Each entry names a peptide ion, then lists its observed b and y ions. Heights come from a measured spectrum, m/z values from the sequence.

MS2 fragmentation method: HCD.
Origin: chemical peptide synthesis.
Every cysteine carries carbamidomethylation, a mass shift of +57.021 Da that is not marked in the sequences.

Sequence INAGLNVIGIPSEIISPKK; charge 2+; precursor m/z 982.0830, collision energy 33
147.113	4 <y1>;
228.134	20 <b2>;
299.171	9 <b3>;
356.193	32 <b4>;
372.261	16 <y3>;
459.293	30 <y4>;
469.277	6 <b5>;
572.377	9 <y5>;
583.320	4 <b6>;
682.388	23 <b7>;
685.461	4 <y6>;
852.494	9 <b9>;
998.588	95 <y9>;
1111.672	15 <y10>;
1168.694	100 <y11>;
1281.778	72 <y12>;
1380.846	20 <y13>;
1494.889	20 <y14>

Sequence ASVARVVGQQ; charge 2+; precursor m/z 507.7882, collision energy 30
147.076	100 <y1>;
159.076	13 <b2>;
275.135	4 <y2>;
332.156	13 <y3>;
431.225	3 <y4>;
434.754	2 <b9(2+)>;
485.283	13 <b5>;
530.293	3 <y5>;
584.352	16 <b6>;
683.420	69 <b7>;
686.394	11 <y6>;
757.432	28 <y7>;
856.500	12 <y8>;
868.500	59 <b9>;
943.532	3 <y9>

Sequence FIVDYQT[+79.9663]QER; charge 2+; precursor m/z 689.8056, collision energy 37
175.119	49 <y1>;
261.160	100 <b2>;
304.162	18 <y2>;
432.220	41 <y3>;
904.356	30 <y6>;
1019.383	22 <y7>;
1118.451	28 <y8>